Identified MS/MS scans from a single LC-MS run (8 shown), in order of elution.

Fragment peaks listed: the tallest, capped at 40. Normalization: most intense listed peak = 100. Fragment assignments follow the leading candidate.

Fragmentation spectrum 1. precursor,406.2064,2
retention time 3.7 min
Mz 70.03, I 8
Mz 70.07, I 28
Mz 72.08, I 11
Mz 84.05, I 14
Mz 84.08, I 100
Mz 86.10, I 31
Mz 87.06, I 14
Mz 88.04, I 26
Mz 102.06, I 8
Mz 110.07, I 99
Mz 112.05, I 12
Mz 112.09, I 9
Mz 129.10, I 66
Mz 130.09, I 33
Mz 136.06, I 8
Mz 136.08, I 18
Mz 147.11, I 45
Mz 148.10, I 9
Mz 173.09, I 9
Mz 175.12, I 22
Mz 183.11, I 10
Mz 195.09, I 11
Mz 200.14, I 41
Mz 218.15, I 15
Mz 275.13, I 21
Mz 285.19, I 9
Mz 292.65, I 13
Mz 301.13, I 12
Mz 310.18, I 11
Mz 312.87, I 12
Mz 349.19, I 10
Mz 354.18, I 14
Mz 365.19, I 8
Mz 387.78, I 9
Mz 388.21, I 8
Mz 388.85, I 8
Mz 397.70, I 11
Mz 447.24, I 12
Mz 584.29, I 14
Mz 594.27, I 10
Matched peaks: 72.08 imm. V, 84.08 imm. K-NH3, 87.06 imm. N, 88.04 imm. D, 110.07 imm. H, 129.10 y1-H2O+, 130.09 y1-NH3+, 147.11 y1+, 195.09 b2+, 200.14 y2-H2O+, 218.15 y2+, 397.70 p-NH3++, 594.27 b6+
Possible sequences:
  HGADVNAK [probable, 90%]
Matched intensity: 58% | Cleavages seen: 3 of 7 | From protein: GA-binding protein subunit beta-1 (GABPB1, Q06547) | Order not shown by the fragments: H1-G2, A3-N6

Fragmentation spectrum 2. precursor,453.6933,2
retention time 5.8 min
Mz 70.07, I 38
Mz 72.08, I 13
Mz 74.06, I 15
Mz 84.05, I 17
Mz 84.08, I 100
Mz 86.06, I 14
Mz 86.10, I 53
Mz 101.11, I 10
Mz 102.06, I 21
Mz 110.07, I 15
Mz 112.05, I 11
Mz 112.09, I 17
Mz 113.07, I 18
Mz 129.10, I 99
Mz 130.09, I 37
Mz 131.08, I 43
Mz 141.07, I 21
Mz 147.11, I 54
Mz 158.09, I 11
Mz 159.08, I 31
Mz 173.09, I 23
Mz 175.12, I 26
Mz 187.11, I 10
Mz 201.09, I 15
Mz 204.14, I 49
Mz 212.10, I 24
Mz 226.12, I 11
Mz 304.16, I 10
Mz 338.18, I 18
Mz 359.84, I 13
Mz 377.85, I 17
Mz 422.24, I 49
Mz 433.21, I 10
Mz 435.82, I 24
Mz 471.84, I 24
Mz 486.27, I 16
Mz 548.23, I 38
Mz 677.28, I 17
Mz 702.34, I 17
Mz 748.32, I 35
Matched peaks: 74.06 imm. T, 84.05 imm. E-H2O, 102.06 imm. E, 112.09 imm. R-NH3, 131.08 a2+, 141.07 b2-H2O+, 158.09 y1-NH3+, 159.08 b2+, 175.12 y1+, 212.10 b3-H2O+, 304.16 y2+, 433.21 y3+, 548.23 y4+, 677.28 y5+, 748.32 y6+
Possible sequences:
  GTAEDEER [confident, 99%]
Matched intensity: 31% | Cleavages seen: 6 of 7 | From protein: GPALPP motifs-containing protein 1 (GPALPP1, Q8IXQ4) | Order not shown by the fragments: G1-T2

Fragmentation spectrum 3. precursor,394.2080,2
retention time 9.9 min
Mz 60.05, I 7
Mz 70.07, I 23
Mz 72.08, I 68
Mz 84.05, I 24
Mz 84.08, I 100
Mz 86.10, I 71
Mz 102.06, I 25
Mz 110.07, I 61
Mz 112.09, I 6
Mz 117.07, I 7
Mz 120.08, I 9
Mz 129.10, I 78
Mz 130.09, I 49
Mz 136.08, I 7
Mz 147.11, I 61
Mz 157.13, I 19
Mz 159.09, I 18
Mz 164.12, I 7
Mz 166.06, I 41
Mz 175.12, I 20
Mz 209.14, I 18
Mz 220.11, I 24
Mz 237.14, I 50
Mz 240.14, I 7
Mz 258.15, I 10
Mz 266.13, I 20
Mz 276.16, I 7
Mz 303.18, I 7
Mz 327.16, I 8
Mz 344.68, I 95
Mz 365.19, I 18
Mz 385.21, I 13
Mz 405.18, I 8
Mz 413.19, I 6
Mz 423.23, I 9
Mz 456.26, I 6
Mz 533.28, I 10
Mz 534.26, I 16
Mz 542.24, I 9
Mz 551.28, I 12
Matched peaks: 60.05 imm. S, 70.07 imm. P, 72.08 imm. V, 84.08 imm. K-NH3, 110.07 imm. H, 129.10 y1-H2O+, 130.09 y1-NH3+, 136.08 imm. Y, 147.11 y1+, 209.14 a2+, 237.14 b2+, 344.68 y6++, 385.21 p-H2O++, 405.18 int. SYPG, 533.28 y5-H2O+, 534.26 y5-NH3+, 551.28 y5+
Possible sequences:
  VHSYPGK [probable, 85%]
Matched intensity: 64% | Cleavages seen: 3 of 6 | From protein: Testis-expressed protein 15 (TEX15, Q9BXT5) | Order not shown by the fragments: S3-G6

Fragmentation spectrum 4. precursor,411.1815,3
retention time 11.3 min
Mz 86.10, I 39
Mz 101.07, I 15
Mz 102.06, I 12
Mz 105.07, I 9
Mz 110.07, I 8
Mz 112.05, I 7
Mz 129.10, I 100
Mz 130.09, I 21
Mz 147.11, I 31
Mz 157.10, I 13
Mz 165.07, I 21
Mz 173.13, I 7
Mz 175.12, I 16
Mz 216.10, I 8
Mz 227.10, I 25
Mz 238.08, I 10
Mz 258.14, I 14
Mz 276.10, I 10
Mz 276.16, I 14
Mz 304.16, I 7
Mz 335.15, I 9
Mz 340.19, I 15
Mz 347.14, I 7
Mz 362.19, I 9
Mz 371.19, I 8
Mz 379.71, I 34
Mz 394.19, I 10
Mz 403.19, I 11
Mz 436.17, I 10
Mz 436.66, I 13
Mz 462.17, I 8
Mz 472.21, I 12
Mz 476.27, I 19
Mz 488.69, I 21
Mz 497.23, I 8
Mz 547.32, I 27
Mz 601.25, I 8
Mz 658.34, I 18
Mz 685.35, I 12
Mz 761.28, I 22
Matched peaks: 101.07 imm. Q, 102.06 imm. E, 110.07 imm. H, 129.10 a2+, 157.10 b2+, 175.12 y1+, 335.15 y2+, 436.17 y6-H2O++, 436.66 y6-NH3++, 472.21 y3+, 488.69 y7++, 601.25 y4+, 761.28 y5+
Possible sequences:
  GVVSQC(+57.02)EHC(+57.02)R [confident, 99%]
Matched intensity: 39% | Cleavages seen: 7 of 9 | From protein: Zinc finger MYM-type protein 3 (ZMYM3, Q14202) | Order not shown by the fragments: G1-V2, S4-Q5

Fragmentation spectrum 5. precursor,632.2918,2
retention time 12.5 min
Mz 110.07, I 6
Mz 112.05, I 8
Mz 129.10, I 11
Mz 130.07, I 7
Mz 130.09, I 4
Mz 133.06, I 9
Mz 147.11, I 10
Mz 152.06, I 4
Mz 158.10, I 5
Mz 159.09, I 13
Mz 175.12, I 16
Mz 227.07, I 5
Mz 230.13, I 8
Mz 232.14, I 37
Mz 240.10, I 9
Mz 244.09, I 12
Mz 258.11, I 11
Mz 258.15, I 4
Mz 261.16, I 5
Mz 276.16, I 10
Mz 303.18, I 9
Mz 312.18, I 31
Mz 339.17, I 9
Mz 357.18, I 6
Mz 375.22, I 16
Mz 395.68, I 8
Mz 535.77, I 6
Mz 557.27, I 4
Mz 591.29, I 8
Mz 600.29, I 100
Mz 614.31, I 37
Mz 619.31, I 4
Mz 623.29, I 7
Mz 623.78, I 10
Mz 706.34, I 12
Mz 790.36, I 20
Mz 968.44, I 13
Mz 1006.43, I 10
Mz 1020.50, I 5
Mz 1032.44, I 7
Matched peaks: 129.10 y1-H2O+, 130.09 y1-NH3+, 147.11 y1+, 227.07 b2-NH3+, 244.09 b2+, 258.15 y2-NH3+, 619.31 y5+, 623.29 p-H2O++, 623.78 p-NH3++, 706.34 y6+, 1020.50 y9+
Possible sequences:
  DQNSLSSEQQK [probable, 90%]
Matched intensity: 16% | Cleavages seen: 4 of 10 | From protein: Lysophospholipid acyltransferase 5 (LPCAT3, Q6P1A2) | Order not shown by the fragments: D1-Q2, N3-L5, S7-Q10

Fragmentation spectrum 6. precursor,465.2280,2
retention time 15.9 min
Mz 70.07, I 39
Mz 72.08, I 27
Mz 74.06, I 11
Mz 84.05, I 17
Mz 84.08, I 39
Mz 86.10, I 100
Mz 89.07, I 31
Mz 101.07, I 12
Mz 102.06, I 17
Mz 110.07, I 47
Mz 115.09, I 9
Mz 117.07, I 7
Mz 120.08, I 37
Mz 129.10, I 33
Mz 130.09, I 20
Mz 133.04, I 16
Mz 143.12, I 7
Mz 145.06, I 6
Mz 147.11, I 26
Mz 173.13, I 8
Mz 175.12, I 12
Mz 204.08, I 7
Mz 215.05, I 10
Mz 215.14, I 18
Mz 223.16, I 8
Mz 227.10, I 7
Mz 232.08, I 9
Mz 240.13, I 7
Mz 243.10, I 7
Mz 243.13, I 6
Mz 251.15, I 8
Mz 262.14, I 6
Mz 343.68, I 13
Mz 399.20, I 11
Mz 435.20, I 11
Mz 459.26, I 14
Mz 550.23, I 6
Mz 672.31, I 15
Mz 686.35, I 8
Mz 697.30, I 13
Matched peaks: 84.08 imm. K-NH3, 86.10 imm. L/I, 110.07 imm. H, 117.07 a2+, 129.10 y1-H2O+, 130.09 y1-NH3+, 133.04 imm. C(cam), 145.06 b2+, 147.11 y1+, 240.13 b3-H2O+, 262.14 y2+, 399.20 y3+, 672.31 y5+
Possible sequences:
  GSIC(+57.02)LHDK [confident, 99%]
Matched intensity: 47% | Cleavages seen: 5 of 7 | From protein: Acyl-coenzyme A thioesterase MBLAC2 (MBLAC2, Q68D91) | Order not shown by the fragments: G1-S2, C4-L5

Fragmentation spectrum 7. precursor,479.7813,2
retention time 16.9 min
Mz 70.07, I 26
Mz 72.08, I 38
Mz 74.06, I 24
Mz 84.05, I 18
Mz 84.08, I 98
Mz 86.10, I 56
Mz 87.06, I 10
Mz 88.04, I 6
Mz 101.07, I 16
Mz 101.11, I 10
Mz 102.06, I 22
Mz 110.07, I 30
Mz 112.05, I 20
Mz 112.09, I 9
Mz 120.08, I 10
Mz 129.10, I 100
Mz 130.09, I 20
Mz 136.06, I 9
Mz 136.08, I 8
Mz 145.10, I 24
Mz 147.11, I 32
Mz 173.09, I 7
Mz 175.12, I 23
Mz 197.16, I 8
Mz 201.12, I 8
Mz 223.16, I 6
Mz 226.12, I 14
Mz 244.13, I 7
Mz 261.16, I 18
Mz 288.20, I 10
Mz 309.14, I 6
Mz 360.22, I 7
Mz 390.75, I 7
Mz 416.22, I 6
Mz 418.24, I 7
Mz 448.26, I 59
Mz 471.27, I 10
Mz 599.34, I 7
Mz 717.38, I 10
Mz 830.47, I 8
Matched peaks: 72.08 imm. V, 84.05 imm. E-H2O, 84.08 imm. K-NH3, 86.10 imm. L/I, 87.06 imm. N, 101.11 a1+, 102.06 imm. E, 129.10 y1-H2O+, 130.09 y1-NH3+, 147.11 y1+, 244.13 y2-NH3+, 261.16 y2+, 360.22 y3+, 471.27 p-NH3++, 599.34 b5+, 717.38 y6+, 830.47 y7+
Possible sequences:
  KLEEVVNK [confident, 99%]
Matched intensity: 58% | Cleavages seen: 5 of 7 | From protein: Zinc finger CCCH domain-containing protein 15 (ZC3H15, Q8WU90) | Order not shown by the fragments: E3-V5

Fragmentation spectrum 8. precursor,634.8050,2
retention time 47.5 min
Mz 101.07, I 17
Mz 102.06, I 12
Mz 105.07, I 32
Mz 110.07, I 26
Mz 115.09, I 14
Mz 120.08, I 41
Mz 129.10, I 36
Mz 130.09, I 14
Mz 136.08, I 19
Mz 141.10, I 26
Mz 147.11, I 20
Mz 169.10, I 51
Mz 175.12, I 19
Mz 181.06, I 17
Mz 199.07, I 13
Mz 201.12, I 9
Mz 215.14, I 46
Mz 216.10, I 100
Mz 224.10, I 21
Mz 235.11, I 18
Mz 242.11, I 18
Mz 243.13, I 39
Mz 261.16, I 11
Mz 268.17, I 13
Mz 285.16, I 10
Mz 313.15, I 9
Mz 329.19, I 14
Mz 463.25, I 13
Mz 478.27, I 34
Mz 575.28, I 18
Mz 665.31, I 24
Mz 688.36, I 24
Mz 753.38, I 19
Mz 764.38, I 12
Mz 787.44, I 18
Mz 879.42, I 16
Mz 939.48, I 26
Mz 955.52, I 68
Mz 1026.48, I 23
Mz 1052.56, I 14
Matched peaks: 102.06 imm. E, 120.08 imm. F, 129.10 y1-H2O+, 130.09 y1-NH3+, 147.11 y1+, 215.14 a2+, 243.13 b2+, 463.25 y5+, 665.31 y7+, 764.38 y8+, 879.42 y9+, 1026.48 y10+
Possible sequences:
  LEFDVSDGATSK [confident, 99%]
Matched intensity: 30% | Cleavages seen: 6 of 11 | From protein: Transforming acidic coiled-coil-containing protein 3 (TACC3, Q9Y6A5) | Order not shown by the fragments: L1-E2, S6-D7, G8-S11

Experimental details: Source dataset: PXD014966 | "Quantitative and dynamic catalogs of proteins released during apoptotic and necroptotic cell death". The material is from Homo sapiens. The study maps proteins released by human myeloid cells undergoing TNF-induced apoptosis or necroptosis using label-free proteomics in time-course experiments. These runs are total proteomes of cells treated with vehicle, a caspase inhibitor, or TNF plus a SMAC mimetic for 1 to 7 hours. The sample: treatment: vehicle (DMSO); time: 7 h; method: label-free. The digestion used trypsin. Fragmentation was done with HCD.